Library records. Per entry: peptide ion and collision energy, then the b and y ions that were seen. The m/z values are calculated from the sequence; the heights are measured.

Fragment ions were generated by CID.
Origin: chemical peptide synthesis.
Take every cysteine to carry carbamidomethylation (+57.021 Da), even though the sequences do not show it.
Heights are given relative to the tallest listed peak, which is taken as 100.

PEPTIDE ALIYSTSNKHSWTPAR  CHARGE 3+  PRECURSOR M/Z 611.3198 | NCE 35
175.119(1) [y(1)]
185.128(3) [b(2)]
246.156(1) [y(2)]
298.213(7) [b(3)]
343.209(3) [y(3)]
359.188(1) [y(6)++]
427.717(2) [y(7)++]
444.257(5) [y(4)]
461.276(1) [b(4)]
491.764(1) [y(8)++]
548.308(3) [b(5)]
548.786(3) [y(9)++]
558.296(5) [b(10)++]
592.302(9) [y(10)++]
601.812(15) [b(11)++]
630.336(8) [y(5)]
642.826(14) [y(11)++]
649.356(1) [b(6)]
686.342(51) [y(12)++]
694.852(2) [b(12)++]
717.368(13) [y(6)]
736.388(4) [b(7)]
745.375(2) [b(13)++]
767.873(100) [y(13)++]
793.902(1) [b(14)++]
824.416(52) [y(14)++]
829.420(3) [b(15)++]
850.430(1) [b(8)]
854.427(6) [y(7)]
880.958(1) [y(15)++]
978.525(1) [b(9)]
982.522(1) [y(8)]
1096.565(1) [y(9)]
1115.584(1) [b(10)]
1183.597(1) [y(10)]
1202.616(1) [b(11)]
1284.644(1) [y(11)]
1371.676(1) [y(12)]

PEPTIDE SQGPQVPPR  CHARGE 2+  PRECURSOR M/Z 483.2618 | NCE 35
175.119(5) [y(1)]
216.098(28) [b(2)]
234.650(1) [y(4)++]
272.172(6) [y(2)]
273.119(7) [b(3)]
347.206(15) [y(6)++]
369.224(100) [y(3)]
370.172(16) [b(4)]
375.716(14) [y(7)++]
439.746(7) [y(8)++]
498.231(3) [b(5)]
596.352(2) [y(5)]
597.299(23) [b(6)]
693.404(4) [y(6)]
694.352(10) [b(7)]
750.426(33) [y(7)]
791.405(1) [b(8)]

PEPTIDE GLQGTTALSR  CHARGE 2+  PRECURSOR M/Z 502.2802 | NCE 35
171.113(9) [b(2)]
175.119(4) [y(1)]
262.151(24) [y(2)]
274.164(1) [y(5)++]
299.171(22) [b(3)]
324.687(1) [y(6)++]
353.198(1) [y(7)++]
356.193(9) [b(4)]
375.235(17) [y(3)]
417.227(100) [y(8)++]
446.272(19) [y(4)]
457.241(14) [b(5)]
547.320(27) [y(5)]
558.288(11) [b(6)]
629.325(11) [b(7)]
648.367(16) [y(6)]
705.389(88) [y(7)]
742.409(18) [b(8)]
829.441(5) [b(9)]
833.448(14) [y(8)]

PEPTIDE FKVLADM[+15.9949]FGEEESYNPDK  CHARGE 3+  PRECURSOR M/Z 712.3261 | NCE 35
262.140(9) [y(2)]
276.171(11) [b(2)]
280.184(2) [b(5)++]
359.193(71) [y(3)]
362.169(3) [y(6)++]
375.239(11) [b(3)]
411.215(7) [b(7)++]
426.690(3) [y(7)++]
473.235(52) [y(4)]
488.323(32) [b(4)]
491.212(5) [y(8)++]
513.260(10) [b(9)++]
559.360(28) [b(5)]
577.781(33) [b(10)++]
584.244(26) [y(10)++]
636.299(100) [y(5)]
642.302(38) [b(11)++]
657.778(20) [y(11)++]
674.387(56) [b(6)]
706.824(2) [b(12)++]
723.331(90) [y(6)]
731.296(13) [y(12)++]
750.340(38) [b(13)++]
788.809(43) [y(13)++]
821.423(23) [b(7)]
824.328(48) [y(14)++]
831.871(44) [b(14)++]
852.373(72) [y(7)]
880.870(41) [y(15)++]
888.893(90) [b(15)++]
930.404(18) [y(16)++]
937.419(7) [b(16)++]
968.491(18) [b(8)]
981.416(45) [y(8)]
994.451(14) [y(17)++]
994.933(14) [b(17)++]
1025.512(8) [b(9)]
1110.459(11) [y(9)]
1154.555(22) [b(10)]
1167.480(18) [y(10)]
1283.598(7) [b(11)]
1314.548(5) [y(11)]

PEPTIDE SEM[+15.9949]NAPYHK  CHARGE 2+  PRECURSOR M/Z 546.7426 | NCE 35
217.082(11) [b(2)]
284.172(14) [y(2)]
308.166(5) [y(5)++]
364.117(6) [b(3)]
365.188(1) [y(6)++]
438.705(100) [y(7)++]
447.235(9) [y(3)]
473.690(10) [b(8)++]
478.160(12) [b(4)]
503.227(18) [y(8)++]
549.197(1) [b(5)]
615.325(19) [y(5)]
646.250(2) [b(6)]
729.368(32) [y(6)]
809.313(7) [b(7)]
876.403(27) [y(7)]
946.372(34) [b(8)]
1005.446(1) [y(8)]